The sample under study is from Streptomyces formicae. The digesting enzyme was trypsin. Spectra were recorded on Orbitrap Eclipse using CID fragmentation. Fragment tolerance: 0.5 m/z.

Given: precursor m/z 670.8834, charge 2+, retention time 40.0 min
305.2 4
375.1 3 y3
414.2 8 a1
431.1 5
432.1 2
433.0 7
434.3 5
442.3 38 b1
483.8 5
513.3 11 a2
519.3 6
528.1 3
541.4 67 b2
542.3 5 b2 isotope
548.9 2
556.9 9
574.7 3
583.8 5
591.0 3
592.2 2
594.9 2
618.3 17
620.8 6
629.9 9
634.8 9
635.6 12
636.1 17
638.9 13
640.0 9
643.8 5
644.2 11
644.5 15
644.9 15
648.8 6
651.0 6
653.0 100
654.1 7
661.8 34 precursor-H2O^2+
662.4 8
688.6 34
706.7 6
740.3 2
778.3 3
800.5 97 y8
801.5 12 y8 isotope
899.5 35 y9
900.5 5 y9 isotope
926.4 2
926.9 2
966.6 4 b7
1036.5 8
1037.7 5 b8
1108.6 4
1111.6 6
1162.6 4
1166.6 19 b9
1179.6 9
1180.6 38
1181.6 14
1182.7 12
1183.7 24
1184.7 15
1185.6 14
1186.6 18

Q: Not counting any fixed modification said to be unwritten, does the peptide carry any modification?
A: Yes, it bears a TMTpro tag on the N-terminus.

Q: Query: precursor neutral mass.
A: It comes to 1339.752 Da, via (m/z − 1.00728) × 2.

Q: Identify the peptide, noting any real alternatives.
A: (+304.21)-HVPGTAVAER
Assignment confidence: 0.99